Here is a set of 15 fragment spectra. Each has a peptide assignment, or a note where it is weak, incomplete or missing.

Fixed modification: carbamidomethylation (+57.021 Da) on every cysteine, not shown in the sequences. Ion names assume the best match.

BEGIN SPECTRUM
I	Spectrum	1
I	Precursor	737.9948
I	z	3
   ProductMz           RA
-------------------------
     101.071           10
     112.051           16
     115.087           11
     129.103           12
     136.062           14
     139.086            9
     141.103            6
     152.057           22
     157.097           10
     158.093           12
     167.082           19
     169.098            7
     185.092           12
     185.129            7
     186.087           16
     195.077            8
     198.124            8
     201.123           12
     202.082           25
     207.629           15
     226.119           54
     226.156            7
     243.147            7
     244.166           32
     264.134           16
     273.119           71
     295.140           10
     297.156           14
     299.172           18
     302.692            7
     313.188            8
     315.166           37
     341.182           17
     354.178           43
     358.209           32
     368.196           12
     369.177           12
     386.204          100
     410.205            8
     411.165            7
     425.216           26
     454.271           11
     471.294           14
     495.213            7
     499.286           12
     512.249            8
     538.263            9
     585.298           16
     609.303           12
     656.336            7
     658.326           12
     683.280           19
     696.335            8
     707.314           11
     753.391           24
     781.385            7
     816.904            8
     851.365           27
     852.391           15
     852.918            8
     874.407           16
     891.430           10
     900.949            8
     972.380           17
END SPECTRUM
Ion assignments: -
Possible sequences: no reliable match

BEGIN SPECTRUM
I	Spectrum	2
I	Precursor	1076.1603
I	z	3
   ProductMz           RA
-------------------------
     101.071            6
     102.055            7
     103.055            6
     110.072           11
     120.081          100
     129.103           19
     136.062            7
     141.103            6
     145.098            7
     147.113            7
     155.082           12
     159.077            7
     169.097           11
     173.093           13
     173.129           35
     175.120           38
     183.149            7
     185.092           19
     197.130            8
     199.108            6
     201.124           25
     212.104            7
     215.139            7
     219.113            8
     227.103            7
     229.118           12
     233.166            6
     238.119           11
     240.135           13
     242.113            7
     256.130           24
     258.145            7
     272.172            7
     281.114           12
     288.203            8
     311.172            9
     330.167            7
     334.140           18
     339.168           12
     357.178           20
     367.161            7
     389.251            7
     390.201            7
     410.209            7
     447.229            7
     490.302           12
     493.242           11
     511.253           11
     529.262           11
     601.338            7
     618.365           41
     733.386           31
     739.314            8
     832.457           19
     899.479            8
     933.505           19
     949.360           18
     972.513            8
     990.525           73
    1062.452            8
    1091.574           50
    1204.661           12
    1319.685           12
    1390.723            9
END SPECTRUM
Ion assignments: -
Possible sequences: unknown

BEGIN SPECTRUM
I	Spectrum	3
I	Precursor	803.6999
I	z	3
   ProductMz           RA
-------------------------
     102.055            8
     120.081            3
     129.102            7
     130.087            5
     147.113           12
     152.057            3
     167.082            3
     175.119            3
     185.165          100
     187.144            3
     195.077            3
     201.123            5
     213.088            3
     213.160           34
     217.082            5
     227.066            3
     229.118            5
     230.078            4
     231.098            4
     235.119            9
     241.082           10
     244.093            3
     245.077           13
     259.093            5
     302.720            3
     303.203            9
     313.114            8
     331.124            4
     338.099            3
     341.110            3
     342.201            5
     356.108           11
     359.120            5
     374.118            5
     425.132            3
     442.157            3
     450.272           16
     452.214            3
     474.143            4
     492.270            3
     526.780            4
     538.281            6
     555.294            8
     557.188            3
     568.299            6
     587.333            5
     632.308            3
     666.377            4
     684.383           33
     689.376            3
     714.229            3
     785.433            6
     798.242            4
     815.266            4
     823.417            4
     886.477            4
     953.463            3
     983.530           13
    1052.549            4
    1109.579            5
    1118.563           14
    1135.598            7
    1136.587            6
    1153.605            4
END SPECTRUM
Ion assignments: {"147.113": "y1 +K", "303.203": "y3 +GV", "450.272": "y4 +F", "587.333": "y5 +H", "684.383": "y6 +P", "785.433": "y7 +T", "886.477": "y8 +T", "983.530": "y9 +P", "492.270": "y9^2+", "213.160": "b2 +LV", "342.201": "b3 +E", "129.102": "y1-18", "130.087": "y1-17", "1052.549": "y10-98", "526.780": "y10-98^2+", "1153.605": "y11-98", "185.165": "a2", "201.123": "int. VE-28", "217.082": "int. DT", "227.066": "int. ED-18", "229.118": "int. VE", "230.078": "int. ND", "231.098": "int. EE-28", "235.119": "int. PH", "241.082": "int. EE-18", "244.093": "int. EN", "245.077": "int. ED", "259.093": "int. EE", "313.114": "int. NDT-18", "331.124": "int. NDT", "341.110": "int. DEN-18", "356.108": "int. EED-18", "359.120": "int. DEN", "374.118": "int. EED", "474.143": "int. DEND", "538.281": "int. PHFGV", "102.055": "Imm-E", "120.081": "Imm-F"}
Possible sequences:
1. LVEEDENDTITS[Phospho]PTTPHFGVK	very high, 98%

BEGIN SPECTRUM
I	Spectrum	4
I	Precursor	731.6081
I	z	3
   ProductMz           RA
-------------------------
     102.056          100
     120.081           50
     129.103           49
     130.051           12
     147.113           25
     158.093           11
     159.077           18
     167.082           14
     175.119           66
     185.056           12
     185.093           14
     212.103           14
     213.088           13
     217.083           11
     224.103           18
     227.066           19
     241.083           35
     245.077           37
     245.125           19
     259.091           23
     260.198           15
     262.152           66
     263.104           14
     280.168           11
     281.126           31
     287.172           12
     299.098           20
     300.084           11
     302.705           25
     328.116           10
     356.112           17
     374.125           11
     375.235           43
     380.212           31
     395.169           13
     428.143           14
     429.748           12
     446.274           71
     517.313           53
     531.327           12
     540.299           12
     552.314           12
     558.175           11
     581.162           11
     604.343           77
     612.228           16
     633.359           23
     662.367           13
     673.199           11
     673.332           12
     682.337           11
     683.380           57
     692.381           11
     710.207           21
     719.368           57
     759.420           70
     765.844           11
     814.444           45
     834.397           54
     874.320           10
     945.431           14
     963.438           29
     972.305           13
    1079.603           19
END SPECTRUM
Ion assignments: {"175.119": "y1 +R", "262.152": "y2 +S", "375.235": "y3 +I", "446.274": "y4 +A", "517.313": "y5 +A", "604.343": "y6 +S", "719.368": "y7 +D", "834.397": "y8 +D", "963.438": "y9 +E", "581.162": "b5", "710.207": "b6 +E", "972.305": "b8 +FD", "158.093": "y1-17", "245.125": "y2-17", "945.431": "y9-18", "167.082": "b2-98", "612.228": "b6-98", "874.320": "b8-98", "159.077": "int. SA", "185.093": "int. PS", "217.083": "int. DE-28", "227.066": "int. DE-18", "241.083": "int. EE-18", "245.077": "int. DE", "259.091": "int. EE", "263.104": "int. FD", "356.112": "int. DEE-18", "374.125": "int. DEE", "102.056": "Imm-E", "120.081": "Imm-F"}
Possible sequences:
1. S[Phospho]PSDNEFDEEEDDSAAISR	low, 60%
2. SPS[Phospho]DNEFDEEEDDSAAISR	very low, 35%
Too few site-determining ions to place the modification firmly.

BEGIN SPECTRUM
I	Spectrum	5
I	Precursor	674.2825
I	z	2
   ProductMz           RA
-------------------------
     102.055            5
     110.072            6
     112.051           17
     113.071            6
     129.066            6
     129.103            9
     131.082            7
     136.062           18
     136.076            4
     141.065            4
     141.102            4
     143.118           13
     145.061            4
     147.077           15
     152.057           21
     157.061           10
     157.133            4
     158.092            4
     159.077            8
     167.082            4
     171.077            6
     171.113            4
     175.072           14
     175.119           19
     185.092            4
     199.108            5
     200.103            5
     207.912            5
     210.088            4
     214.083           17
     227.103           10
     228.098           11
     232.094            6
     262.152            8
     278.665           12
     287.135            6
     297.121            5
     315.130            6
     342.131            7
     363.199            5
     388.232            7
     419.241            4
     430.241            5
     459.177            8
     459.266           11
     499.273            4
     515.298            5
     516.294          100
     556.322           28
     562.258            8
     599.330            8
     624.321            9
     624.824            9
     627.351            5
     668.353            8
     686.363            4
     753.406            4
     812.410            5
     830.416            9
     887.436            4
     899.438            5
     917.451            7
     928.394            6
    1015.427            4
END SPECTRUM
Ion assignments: {"175.119": "y1 +R", "419.241": "y3 +PF", "516.294": "y4 +P", "928.394": "y8", "1015.427": "y9 +S", "175.072": "b2 +SS", "232.094": "b3 +G", "158.092": "y1-17", "499.273": "y4-17", "599.330": "y5-98", "686.363": "y6-98", "830.416": "y8-98", "917.451": "y9-98", "157.061": "b2-18", "214.083": "b3-18", "315.130": "b4-18", "147.077": "a2", "131.082": "int. GT-28", "141.065": "int. GT-18", "145.061": "int. SG", "159.077": "int. GT"}
Possible sequences:
1. SSGTSGSST[Phospho]PPFR	moderate, 80%
2. SSGTSGSS[Phospho]TPPFR	very low, 10%
Too few site-determining ions to place the modification firmly.

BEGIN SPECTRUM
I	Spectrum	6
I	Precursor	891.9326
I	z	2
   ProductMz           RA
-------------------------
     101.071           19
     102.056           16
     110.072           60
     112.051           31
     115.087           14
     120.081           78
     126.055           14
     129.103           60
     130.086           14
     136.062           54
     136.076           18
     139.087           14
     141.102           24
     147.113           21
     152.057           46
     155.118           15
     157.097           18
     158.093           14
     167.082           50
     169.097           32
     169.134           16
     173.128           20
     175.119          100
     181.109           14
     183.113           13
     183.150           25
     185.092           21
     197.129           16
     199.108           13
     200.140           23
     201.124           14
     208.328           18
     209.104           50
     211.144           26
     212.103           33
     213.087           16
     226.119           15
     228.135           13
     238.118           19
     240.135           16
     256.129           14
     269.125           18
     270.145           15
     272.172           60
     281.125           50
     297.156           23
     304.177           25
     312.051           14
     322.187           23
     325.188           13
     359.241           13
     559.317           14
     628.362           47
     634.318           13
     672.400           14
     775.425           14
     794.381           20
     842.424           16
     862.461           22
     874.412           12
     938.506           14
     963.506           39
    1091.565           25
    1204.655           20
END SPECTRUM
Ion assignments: {"175.119": "y1 +R", "272.172": "y2 +P", "628.362": "y5 +PMK", "775.425": "y6 +F", "862.461": "y7 +S", "963.506": "y8 +T", "1091.565": "y9 +Q", "1204.655": "y10 +L", "201.124": "b2 +SI", "158.093": "y1-17", "183.113": "b2-18", "270.145": "b3-98", "173.128": "a2", "325.188": "int. PNL", "101.071": "Imm-Q", "120.081": "Imm-F"}
Possible sequences:
1. SIS[Phospho]PNLQTSFPMKPR	high, 85%
2. S[Phospho]ISPNLQTSFPMKPR	very low, 10%
Too few site-determining ions to place the modification firmly.

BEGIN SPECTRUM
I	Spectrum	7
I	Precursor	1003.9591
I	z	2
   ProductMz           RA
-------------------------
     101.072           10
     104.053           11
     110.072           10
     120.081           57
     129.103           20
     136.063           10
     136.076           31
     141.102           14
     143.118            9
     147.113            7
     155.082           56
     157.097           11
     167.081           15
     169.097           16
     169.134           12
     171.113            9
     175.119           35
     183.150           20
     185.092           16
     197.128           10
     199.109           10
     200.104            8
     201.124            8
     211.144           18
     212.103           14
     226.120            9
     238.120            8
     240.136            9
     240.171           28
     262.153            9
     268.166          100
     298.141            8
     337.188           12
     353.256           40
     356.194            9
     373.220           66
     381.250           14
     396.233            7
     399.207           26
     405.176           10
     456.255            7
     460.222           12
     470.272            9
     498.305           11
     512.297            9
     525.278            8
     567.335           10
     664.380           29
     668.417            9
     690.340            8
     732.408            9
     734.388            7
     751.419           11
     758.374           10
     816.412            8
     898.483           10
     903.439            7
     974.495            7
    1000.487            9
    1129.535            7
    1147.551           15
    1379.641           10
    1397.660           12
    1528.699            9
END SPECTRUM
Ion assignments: {"175.119": "y1 +R", "373.220": "y3 +PT", "211.144": "b2 +LP", "268.166": "b3 +G", "381.250": "b4 +I", "512.297": "b5 +M", "356.194": "y3-17", "456.255": "y4-98", "758.374": "y8-98", "1000.487": "y10-98", "1147.551": "y11-98", "1528.699": "y14-98", "183.150": "a2", "240.171": "a3", "353.256": "a4", "143.118": "int. GI-28", "155.082": "int. PG", "171.113": "int. GI", "199.109": "int. PT", "399.207": "int. PGIM", "101.072": "Imm-Q", "104.053": "Imm-M", "120.081": "Imm-F", "136.076": "Imm-Y"}
Possible sequences:
1. LPGIMSYFNQSGAST[Phospho]PTR	moderate, 70%
2. LPGIMSYFNQS[Phospho]GASTPTR	very low, 20%
3. LPGIMSYFNQSGAS[Phospho]TPTR	very low, 5%
Too few site-determining ions to place the modification firmly.

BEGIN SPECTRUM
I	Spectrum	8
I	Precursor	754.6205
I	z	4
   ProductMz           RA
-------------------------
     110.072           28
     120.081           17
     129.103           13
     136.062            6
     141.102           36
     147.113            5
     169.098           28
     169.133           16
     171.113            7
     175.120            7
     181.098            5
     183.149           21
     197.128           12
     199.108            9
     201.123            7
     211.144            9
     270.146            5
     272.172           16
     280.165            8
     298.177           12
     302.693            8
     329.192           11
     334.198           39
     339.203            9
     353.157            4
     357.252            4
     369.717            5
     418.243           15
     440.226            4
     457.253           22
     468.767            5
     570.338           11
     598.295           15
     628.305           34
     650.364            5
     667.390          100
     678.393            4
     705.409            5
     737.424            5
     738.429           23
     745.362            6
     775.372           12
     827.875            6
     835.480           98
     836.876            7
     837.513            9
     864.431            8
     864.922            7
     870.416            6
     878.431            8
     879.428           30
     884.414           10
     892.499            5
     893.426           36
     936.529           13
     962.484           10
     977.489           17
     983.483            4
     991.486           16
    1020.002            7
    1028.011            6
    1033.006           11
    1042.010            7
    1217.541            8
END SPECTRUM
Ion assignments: {"175.120": "y1 +R", "272.172": "y2 +P", "329.192": "y3 +G", "457.253": "y4 +Q", "570.338": "y5 +I", "667.390": "y6 +P", "334.198": "y6^2+", "738.429": "y7 +A", "369.717": "y7^2+", "835.480": "y8 +P", "418.243": "y8^2+", "936.529": "y9 +T", "468.767": "y9^2+", "440.226": "y4-17", "650.364": "y6-17", "628.305": "b6-98", "775.372": "b7-98", "1217.541": "b11-98", "836.876": "b15-98^2+", "893.426": "b16-98^2+", "991.486": "b18-98^2+", "1042.010": "b19-98^2+", "141.102": "int. PA-28", "169.098": "int. PA", "169.133": "int. PV-28", "171.113": "int. PT-28", "181.098": "int. PT-18", "183.149": "int. LP-28", "197.128": "int. PV", "199.108": "int. PT", "201.123": "int. VT", "211.144": "int. LP", "270.146": "int. TPA", "280.165": "int. PSL-18", "298.177": "int. PSL", "339.203": "int. PIQ", "120.081": "Imm-F"}
Possible sequences:
1. S[Phospho]SRVTDFPTEDDRPSLPVTPAPIQGPR	low, 45%
2. SS[Phospho]RVTDFPTEDDRPSLPVTPAPIQGPR	very low, 35%
3. SSRVT[Phospho]DFPTEDDRPSLPVTPAPIQGPR	very low, 20%
Too few site-determining ions to place the modification firmly.

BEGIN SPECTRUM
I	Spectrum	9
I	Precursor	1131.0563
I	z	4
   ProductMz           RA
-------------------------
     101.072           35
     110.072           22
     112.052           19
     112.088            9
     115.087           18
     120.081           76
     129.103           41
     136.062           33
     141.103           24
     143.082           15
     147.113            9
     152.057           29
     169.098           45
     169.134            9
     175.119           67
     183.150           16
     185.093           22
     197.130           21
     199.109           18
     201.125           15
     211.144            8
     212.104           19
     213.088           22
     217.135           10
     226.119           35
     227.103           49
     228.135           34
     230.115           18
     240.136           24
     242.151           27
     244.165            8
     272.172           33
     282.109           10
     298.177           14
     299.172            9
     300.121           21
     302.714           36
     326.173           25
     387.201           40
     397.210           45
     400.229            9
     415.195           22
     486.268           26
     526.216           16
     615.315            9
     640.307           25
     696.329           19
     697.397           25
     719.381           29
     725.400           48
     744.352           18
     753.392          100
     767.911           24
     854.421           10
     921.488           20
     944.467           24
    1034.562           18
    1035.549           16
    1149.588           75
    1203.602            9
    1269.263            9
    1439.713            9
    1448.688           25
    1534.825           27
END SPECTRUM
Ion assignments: -
Possible sequences: unknown

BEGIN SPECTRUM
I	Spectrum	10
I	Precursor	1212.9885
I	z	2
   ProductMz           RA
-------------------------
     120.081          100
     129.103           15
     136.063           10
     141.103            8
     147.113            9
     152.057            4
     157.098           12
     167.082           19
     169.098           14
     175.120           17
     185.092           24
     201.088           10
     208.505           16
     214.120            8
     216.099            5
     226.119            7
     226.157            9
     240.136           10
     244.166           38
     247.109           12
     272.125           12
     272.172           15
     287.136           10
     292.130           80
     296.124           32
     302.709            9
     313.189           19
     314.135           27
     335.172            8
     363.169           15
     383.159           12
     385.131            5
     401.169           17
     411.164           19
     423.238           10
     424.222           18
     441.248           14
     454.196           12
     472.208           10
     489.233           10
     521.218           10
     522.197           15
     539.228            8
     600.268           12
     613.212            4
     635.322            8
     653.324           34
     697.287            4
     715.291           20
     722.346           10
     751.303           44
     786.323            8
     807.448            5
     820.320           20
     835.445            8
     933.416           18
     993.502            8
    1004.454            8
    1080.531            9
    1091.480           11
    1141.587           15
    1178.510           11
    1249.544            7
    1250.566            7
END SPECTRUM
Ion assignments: -
Possible sequences: unidentified

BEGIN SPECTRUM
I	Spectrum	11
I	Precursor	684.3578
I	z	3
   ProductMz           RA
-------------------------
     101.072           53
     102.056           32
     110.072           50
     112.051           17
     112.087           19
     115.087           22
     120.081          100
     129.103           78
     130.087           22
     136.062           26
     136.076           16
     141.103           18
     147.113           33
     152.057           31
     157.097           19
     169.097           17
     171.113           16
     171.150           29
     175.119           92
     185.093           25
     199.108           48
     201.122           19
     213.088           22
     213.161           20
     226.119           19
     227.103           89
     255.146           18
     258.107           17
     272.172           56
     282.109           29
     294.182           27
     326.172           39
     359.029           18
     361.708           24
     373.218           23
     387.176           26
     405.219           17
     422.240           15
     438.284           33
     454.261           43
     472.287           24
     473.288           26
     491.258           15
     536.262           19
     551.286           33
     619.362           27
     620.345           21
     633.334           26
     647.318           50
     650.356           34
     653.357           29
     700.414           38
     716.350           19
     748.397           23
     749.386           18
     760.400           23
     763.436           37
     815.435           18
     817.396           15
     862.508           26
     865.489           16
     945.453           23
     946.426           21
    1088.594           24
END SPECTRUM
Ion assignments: {"147.113": "y1 +K", "294.182": "y2 +F", "422.240": "y3 +Q", "551.286": "y4 +E", "650.356": "y5 +V", "763.436": "y6 +L", "862.508": "y7 +V", "1088.594": "y9 +PE", "536.262": "b4", "815.435": "b14^2+", "129.103": "y1-18", "130.087": "y1-17", "405.219": "y3-17", "373.218": "y6-18^2+", "438.284": "b4-98", "716.350": "b6-18", "817.396": "b7-18", "865.489": "b8-98", "945.453": "b8-18", "946.426": "b8-17", "171.150": "a2", "326.172": "int. PEV", "101.072": "Imm-Q", "102.056": "Imm-E", "112.087": "Imm-R-17", "120.081": "Imm-F"}
Possible sequences:
1. VVRT[Phospho]PTTQPEVLVEQFK	very high, 98%

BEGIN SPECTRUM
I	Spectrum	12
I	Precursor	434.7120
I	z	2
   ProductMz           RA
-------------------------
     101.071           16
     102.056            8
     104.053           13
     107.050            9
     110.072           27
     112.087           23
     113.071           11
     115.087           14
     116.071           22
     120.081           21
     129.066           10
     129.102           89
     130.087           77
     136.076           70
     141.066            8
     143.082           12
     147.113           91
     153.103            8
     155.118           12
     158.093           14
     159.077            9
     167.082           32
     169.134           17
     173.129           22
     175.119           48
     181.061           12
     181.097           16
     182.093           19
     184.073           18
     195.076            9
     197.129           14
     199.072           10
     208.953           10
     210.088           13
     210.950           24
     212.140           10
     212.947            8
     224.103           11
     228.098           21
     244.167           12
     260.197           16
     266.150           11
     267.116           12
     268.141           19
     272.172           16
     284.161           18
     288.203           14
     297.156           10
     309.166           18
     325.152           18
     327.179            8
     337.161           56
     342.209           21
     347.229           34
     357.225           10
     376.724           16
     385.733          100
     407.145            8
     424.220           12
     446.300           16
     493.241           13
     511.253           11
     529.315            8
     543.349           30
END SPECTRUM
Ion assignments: {"147.113": "y1 +K", "260.197": "y2 +L", "347.229": "y3 +S", "446.300": "y4 +V", "543.349": "y5 +P", "129.102": "y1-18", "130.087": "y1-17", "342.209": "y7-98^2+", "228.098": "b3-98", "325.152": "b4-98", "424.220": "b5-98", "511.253": "b6-98", "266.150": "int. PVS-18", "284.161": "int. PVS"}
Possible sequences:
1. SGT[Phospho]PVSLK	moderate, 70%
2. S[Phospho]GTPVSLK	very low, 25%
Too few site-determining ions to place the modification firmly.

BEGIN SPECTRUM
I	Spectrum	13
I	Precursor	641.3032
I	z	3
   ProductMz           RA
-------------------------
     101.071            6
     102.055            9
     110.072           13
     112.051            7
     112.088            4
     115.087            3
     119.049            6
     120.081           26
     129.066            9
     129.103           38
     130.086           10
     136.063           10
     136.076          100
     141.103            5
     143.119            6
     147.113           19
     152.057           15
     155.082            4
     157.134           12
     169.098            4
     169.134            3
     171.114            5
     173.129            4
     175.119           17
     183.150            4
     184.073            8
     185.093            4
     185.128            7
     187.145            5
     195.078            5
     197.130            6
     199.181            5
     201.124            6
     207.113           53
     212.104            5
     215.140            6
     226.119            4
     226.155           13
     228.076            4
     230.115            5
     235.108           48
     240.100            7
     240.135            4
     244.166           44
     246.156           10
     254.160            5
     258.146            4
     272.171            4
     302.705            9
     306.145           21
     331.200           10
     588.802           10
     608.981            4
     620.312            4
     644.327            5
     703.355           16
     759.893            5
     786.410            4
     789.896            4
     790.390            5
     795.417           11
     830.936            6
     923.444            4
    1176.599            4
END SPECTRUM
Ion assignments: {"147.113": "y1 +K", "244.166": "y2 +P", "331.200": "y3 +S", "620.312": "y6 +GMT", "235.108": "b2 +YA", "306.145": "b3 +A", "129.103": "y1-18", "130.086": "y1-17", "226.155": "y2-18", "923.444": "y9-98", "1176.599": "y11-98", "588.802": "y11-98^2+", "703.355": "y13-98^2+", "759.893": "y14-98^2+", "795.417": "y15-98^2+", "830.936": "y16-98^2+", "207.113": "a2", "157.134": "int. AI-28", "185.093": "int. SP", "185.128": "int. AI", "187.145": "int. IT-28", "197.130": "int. IT-18", "212.104": "int. TQ-18", "215.140": "int. IT", "226.119": "int. QP", "230.115": "int. TQ", "254.160": "int. PR", "101.071": "Imm-Q", "110.072": "Imm-H", "112.088": "Imm-R-17", "136.076": "Imm-Y"}
Possible sequences:
1. YAAITQPRPHS[Phospho]GMTSPK	high, 95%

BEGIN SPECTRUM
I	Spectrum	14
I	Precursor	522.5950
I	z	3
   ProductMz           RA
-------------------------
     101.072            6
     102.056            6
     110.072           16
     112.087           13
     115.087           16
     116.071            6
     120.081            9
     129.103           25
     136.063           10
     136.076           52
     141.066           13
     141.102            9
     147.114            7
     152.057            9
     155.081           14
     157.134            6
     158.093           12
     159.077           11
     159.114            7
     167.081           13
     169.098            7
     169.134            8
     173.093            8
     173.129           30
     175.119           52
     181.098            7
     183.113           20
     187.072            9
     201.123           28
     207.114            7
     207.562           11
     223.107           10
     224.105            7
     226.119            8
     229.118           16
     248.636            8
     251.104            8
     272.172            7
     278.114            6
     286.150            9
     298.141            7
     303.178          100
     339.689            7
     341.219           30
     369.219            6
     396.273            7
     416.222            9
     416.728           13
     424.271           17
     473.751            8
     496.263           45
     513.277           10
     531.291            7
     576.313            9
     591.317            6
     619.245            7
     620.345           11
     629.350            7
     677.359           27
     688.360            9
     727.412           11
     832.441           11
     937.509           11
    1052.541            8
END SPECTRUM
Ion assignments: -
Possible sequences: unidentified

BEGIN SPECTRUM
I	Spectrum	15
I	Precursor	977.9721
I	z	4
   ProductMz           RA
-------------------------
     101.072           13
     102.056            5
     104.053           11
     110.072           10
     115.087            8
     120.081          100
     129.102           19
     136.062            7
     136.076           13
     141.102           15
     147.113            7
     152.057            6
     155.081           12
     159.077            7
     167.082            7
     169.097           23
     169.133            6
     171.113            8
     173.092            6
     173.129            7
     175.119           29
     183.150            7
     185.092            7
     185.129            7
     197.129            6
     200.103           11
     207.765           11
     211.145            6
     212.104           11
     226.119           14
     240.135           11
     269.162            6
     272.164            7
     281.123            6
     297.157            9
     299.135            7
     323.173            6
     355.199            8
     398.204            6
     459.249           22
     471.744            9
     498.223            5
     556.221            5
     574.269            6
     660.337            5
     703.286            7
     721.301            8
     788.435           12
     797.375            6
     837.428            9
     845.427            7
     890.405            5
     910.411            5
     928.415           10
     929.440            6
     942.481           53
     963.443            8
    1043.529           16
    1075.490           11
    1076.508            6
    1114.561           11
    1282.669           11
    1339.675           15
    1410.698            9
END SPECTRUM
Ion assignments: -
Possible sequences: no reliable match

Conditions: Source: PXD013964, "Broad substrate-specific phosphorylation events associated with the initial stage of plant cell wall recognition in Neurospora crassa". The sample under study is from Neurospora crassa. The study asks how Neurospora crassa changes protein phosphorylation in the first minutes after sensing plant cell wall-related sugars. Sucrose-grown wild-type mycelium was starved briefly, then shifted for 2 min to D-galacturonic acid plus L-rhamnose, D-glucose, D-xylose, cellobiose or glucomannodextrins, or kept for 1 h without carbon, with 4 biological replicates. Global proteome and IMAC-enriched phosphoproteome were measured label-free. Recorded on Q Exactive.